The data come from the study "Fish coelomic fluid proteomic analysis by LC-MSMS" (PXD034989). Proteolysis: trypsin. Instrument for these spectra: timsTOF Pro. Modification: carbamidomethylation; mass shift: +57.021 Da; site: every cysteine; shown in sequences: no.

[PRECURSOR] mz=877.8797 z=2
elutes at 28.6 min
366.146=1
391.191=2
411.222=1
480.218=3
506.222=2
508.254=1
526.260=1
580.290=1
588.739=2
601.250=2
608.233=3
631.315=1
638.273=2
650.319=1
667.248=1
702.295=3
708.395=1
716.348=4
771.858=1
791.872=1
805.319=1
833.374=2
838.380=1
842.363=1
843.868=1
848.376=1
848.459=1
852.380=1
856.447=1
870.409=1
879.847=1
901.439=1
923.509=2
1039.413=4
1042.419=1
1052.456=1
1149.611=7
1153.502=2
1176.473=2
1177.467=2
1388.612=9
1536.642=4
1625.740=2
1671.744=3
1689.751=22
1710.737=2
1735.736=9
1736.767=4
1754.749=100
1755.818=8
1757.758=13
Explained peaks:
| m/z | ion |
|---|---|
| 1754.749 | parent |
| 1536.642 | y13 |
| 1039.413 | y9 |
| 716.348 | b6 |
| 480.218 | b4 |
| 506.222 | y4 |
| 588.739 | y10++ |
| 391.191 | y3 |
| 1177.467 | y10 isotope |
| 1176.473 | y10 |
| 638.273 | y11++ |
| 842.363 | y14++ |
| 901.439 | b8 |
Hits:
1. AFFNVHGQTSCDSER (good)
Formula: C73H107N23O26S
Calculated mass: 1753.7478 Da
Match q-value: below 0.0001
Observed mass: 1753.745 Da
Residues the ladder does not order: F3-N4, G7-Q8, T9-C11, S13-R15
Further peaks fit a co-eluting peptide: M[Oxidation]FAPHSDHITFM[Oxidation]CK [z=2] - b3 366.146, y4 601.250, y5 702.295, b9 1052.456, y11 1388.612